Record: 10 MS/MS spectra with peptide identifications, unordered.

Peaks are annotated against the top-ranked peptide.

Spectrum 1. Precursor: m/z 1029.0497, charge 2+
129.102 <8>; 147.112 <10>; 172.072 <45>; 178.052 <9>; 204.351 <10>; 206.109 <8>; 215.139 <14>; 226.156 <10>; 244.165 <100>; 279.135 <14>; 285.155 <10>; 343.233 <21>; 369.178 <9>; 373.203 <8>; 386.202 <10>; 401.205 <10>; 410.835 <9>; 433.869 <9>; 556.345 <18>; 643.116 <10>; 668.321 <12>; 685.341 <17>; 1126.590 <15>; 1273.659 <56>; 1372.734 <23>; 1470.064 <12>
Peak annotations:
m/z 147.112: y1+
m/z 244.165: y2+
m/z 343.233: y3+
m/z 556.345: y6+
m/z 1126.590: y11+
m/z 1273.659: y12+
m/z 1372.734: y13+
m/z 172.072: b2+
m/z 285.155: b3+
m/z 386.202: b4+
m/z 685.341: b7+
m/z 129.102: y1-H2O+
m/z 226.156: y2-H2O+
m/z 369.178: b4-NH3+
m/z 668.321: b7-NH3+
m/z 215.139: internal IT
Shortlist: {"GNITEGLVFENEVVGGVVPK": 0.99}
Elemental formula: C92H149N23O30
Cleavages seen: 10 of 19

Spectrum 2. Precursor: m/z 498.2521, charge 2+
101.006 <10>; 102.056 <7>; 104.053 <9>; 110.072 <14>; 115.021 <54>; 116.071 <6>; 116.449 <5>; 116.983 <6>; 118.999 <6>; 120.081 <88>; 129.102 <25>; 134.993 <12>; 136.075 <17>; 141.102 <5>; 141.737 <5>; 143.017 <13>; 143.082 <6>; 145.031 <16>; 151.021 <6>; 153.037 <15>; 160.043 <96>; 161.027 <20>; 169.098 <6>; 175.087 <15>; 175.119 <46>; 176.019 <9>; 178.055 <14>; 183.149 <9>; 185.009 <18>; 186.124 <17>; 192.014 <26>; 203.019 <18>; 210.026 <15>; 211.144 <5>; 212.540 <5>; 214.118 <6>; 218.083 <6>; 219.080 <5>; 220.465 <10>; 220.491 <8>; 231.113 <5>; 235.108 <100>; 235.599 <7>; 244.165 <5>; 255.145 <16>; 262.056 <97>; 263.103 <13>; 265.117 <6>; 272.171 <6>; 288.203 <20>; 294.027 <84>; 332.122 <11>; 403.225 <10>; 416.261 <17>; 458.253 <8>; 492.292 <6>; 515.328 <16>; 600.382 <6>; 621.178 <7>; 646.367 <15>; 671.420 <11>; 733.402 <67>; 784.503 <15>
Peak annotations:
m/z 175.119: y1+
m/z 416.261: y3+
m/z 515.328: y4+
m/z 646.367: y5+
m/z 733.402: y6+
m/z 263.103: b2+
m/z 332.122: b3-H2O+
m/z 235.108: a2+
m/z 104.053: immonium M
m/z 120.081: immonium F
Shortlist: {"DFSMVLQR": 0.98}
Elemental formula: C43H70N12O13S
Cleavages seen: 5 of 7

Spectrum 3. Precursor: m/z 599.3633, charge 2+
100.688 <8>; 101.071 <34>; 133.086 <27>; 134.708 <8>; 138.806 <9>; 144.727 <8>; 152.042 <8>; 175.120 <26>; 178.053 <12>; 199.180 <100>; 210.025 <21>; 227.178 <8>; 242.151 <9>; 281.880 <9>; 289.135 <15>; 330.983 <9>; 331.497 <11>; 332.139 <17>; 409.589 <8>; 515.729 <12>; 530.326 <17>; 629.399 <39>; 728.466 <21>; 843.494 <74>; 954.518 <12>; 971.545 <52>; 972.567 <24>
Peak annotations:
m/z 175.120: y1+
m/z 530.326: y4+
m/z 629.399: y5+
m/z 728.466: y6+
m/z 843.494: y7+
m/z 971.545: y8+
m/z 227.178: b2+
m/z 954.518: y8-NH3+
m/z 199.180: a2+
m/z 242.151: internal LQ
m/z 101.071: immonium Q
Shortlist: {"LLQDVVELIR": 0.99}
Elemental formula: C54H96N14O16
Cleavages seen: 6 of 9

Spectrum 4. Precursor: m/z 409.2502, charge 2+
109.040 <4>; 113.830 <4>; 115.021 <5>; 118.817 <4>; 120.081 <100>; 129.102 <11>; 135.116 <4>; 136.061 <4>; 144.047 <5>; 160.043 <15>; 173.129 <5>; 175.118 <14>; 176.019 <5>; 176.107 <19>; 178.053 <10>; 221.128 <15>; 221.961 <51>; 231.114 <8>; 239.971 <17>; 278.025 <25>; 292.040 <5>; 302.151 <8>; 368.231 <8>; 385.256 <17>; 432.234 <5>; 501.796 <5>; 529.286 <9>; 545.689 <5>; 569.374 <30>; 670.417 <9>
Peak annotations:
m/z 175.118: y1+
m/z 385.256: y3+
m/z 569.374: y5+
m/z 670.417: y6+
m/z 368.231: y3-NH3+
m/z 231.114: b2-H2O+
m/z 302.151: b3-H2O+
m/z 221.128: a2+
m/z 120.081: immonium F
Shortlist: {"FTAIPLR": 0.95}
Elemental formula: C39H64N10O9
Cleavages seen: 4 of 6

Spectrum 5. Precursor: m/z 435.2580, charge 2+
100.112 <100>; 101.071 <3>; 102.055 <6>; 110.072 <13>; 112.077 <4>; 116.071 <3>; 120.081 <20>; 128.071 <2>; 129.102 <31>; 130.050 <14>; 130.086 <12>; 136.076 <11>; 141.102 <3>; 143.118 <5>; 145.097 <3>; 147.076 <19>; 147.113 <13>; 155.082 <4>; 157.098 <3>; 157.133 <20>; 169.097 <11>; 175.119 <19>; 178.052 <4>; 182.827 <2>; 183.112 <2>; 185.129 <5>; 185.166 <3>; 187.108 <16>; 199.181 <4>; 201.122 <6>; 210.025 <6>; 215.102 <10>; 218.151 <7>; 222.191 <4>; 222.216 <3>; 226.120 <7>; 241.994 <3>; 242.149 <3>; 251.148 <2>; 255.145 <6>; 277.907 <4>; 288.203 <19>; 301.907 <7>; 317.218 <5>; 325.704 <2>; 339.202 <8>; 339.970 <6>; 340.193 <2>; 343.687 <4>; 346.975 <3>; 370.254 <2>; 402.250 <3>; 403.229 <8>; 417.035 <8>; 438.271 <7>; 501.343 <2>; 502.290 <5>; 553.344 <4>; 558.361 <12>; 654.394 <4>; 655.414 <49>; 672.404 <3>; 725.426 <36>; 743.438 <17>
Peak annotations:
m/z 147.113: y1+
m/z 218.151: y2+
m/z 317.218: y3+
m/z 501.343: y5+
m/z 558.361: y6+
m/z 655.414: y7+
m/z 215.102: b2+
m/z 129.102: y1-H2O+
m/z 130.086: y1-NH3+
m/z 201.122: y2-NH3+
m/z 187.108: a2+
m/z 226.120: internal PGA
m/z 242.149: internal GAI
m/z 339.202: internal PGAI
m/z 438.271: internal PGAIV
Shortlist: {"VDPGAIVAK": 0.99}
Elemental formula: C39H68N10O12
Cleavages seen: 6 of 8

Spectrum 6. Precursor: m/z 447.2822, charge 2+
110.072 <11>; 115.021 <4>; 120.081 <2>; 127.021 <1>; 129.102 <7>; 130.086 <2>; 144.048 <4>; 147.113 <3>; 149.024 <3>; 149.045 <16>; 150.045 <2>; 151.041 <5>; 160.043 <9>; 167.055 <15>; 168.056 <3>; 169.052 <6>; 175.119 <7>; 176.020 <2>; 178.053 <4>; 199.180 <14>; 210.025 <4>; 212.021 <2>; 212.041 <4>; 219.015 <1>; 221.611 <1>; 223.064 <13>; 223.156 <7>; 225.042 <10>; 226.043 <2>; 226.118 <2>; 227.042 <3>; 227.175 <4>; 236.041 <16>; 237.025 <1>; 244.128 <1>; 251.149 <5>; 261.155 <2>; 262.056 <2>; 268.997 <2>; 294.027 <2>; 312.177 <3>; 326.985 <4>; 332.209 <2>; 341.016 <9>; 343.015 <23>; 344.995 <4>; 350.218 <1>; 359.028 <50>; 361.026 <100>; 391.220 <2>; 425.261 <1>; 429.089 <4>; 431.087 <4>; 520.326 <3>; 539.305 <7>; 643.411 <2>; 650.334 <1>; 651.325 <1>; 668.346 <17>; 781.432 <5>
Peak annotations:
m/z 147.113: y1+
m/z 261.155: y2+
m/z 643.411: y6+
m/z 251.149: b2+
m/z 350.218: b3+
m/z 520.326: b5+
m/z 129.102: y1-H2O+
m/z 130.086: y1-NH3+
m/z 244.128: y2-NH3+
m/z 332.209: b3-H2O+
m/z 223.156: a2+
m/z 110.072: immonium H
Shortlist: {"HIVVAINK": 0.90}
Elemental formula: C41H72N12O10
Cleavages seen: 5 of 7

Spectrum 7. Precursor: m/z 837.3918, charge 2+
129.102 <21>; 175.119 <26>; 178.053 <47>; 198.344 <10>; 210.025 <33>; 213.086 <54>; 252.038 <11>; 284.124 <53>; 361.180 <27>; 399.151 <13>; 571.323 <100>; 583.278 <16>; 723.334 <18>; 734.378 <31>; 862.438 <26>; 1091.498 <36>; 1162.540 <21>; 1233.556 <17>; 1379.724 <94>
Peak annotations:
m/z 175.119: y1+
m/z 361.180: y3+
m/z 571.323: y5+
m/z 734.378: y6+
m/z 862.438: y7+
m/z 1091.498: y9+
m/z 1162.540: y10+
m/z 723.334: y13++
m/z 583.278: b6+
m/z 213.086: internal DP
m/z 284.124: internal PDA
m/z 399.151: internal DPDA
Shortlist: {"IDPDAANDQYPIGER": 0.99}
Elemental formula: C71H108N20O27
Cleavages seen: 8 of 14

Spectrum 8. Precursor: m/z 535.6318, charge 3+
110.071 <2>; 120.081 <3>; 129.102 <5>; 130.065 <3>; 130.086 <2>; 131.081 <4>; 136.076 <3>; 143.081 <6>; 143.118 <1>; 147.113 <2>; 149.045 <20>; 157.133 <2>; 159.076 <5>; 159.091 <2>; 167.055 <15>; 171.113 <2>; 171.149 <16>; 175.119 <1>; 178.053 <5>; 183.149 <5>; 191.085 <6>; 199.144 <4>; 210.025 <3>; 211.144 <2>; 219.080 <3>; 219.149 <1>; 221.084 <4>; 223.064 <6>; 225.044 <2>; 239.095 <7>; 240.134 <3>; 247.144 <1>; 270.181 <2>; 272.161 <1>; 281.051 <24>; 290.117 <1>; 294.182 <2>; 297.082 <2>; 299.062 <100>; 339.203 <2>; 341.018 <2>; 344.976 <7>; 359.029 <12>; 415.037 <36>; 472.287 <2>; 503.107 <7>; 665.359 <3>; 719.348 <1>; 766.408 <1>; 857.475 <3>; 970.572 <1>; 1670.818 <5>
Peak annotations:
m/z 175.119: y1+
m/z 472.287: y4+
m/z 857.475: y7+
m/z 970.572: y8+
m/z 219.080: b2+
m/z 290.117: b3+
m/z 665.359: b12++
m/z 191.085: a2+
m/z 120.081: immonium F
Shortlist: {"SMAVVFIEQKPVTR": 0.90}
Elemental formula: C72H121N19O20S
Cleavages seen: 7 of 13

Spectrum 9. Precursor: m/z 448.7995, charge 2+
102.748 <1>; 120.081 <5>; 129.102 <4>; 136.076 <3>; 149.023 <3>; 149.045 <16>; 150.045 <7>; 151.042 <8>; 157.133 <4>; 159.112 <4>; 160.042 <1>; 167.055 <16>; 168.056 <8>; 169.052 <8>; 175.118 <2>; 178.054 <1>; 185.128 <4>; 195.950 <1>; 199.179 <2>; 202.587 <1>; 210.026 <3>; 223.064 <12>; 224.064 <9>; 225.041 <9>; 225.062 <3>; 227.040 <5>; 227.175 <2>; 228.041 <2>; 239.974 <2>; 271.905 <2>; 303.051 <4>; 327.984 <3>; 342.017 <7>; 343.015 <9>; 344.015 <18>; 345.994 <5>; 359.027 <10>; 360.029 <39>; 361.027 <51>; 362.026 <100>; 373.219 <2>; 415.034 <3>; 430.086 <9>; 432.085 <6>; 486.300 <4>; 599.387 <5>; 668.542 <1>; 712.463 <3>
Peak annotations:
m/z 175.118: y1+
m/z 373.219: y3+
m/z 486.300: y4+
m/z 599.387: y5+
m/z 712.463: y6+
m/z 185.128: b2+
m/z 157.133: a2+
Shortlist: {"ALILLPTR": 0.90}
Elemental formula: C42H77N11O10
Cleavages seen: 5 of 7

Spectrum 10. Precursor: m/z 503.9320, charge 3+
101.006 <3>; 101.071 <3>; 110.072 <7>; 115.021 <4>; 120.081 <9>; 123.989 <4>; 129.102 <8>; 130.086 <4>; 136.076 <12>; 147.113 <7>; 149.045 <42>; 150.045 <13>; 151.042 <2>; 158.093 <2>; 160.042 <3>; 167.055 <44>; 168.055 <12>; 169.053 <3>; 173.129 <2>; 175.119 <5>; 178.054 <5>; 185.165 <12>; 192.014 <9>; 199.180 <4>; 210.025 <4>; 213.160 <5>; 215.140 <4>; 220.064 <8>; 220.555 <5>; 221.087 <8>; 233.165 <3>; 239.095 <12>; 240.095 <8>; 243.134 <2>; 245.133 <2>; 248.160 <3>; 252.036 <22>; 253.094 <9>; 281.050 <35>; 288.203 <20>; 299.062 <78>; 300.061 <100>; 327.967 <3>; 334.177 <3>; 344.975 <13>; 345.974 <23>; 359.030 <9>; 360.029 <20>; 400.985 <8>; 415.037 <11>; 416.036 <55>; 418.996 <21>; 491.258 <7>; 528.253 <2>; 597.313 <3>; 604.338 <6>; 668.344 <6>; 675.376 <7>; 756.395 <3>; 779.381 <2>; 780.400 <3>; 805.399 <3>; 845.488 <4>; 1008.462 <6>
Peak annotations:
m/z 175.119: y1+
m/z 288.203: y2+
m/z 597.313: y5+
m/z 668.344: y6+
m/z 805.399: y7+
m/z 528.253: y9++
m/z 213.160: b2+
m/z 158.093: y1-NH3+
m/z 185.165: a2+
m/z 110.072: immonium H
m/z 136.076: immonium Y
Shortlist: {"VLLESYHAGHDLR": 0.90}
Elemental formula: C67H104N20O20
Cleavages seen: 7 of 12

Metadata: Digestion: trypsin. For these measurements the instrument was Orbitrap Fusion. Where isotope peaks gave a fragment's charge, it was converted to its singly charged m/z.